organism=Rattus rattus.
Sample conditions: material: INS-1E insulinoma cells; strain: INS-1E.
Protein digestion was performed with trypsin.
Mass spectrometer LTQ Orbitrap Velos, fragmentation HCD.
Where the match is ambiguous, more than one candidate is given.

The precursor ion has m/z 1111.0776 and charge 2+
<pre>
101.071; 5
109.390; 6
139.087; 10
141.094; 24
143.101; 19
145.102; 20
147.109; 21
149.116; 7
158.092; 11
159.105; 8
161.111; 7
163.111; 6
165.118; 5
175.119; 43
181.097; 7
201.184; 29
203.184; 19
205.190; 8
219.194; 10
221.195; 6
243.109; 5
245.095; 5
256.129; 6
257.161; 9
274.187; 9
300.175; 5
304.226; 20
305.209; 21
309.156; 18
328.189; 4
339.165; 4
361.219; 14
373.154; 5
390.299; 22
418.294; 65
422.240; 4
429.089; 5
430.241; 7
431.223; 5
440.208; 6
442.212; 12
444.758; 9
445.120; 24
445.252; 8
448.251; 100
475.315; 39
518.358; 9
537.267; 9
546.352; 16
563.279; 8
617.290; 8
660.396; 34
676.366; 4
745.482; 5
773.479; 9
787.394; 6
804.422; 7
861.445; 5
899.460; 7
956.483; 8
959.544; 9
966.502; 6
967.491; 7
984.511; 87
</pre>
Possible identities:
1. (itraq8)-IGANLADVDPM(ox)QLDSSVR (almost certain)
Formula: C86[13C]7H157N26[15N]O33S
Calculated monoisotopic mass: 2220.1363 Da
Precursor error: +2.0 ppm
Cleavages seen: 13 of 17
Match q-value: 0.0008
Protein: ATPase family AAA domain-containing protein 2 (Atad2, A0A8I5ZNS1)
Position in protein: 392-409
Observed mass: 2220.141 Da
Order not shown by the fragments: A6-D7, V8-M11
Fragment annotation:
y1 175.119
y2 274.187
y3 361.219
y4 448.251
y5 563.279
y6 676.366
y7 804.422
b1 418.294
b2 475.315
b3 546.352
b4 660.396
b5 773.479
b7 959.544
y1-NH3 158.092
y2-NH3 257.161
y4-H2O 430.241
y4-NH3 431.223
y7-NH3 787.394
y9-CH4SO 984.511
a1 390.299
a3 518.358
a5 745.482
int. GAN 243.109
int. PM(ox) 245.095
int. PM(ox)Q 373.154
Imm-Q 101.071
whole tag 305.209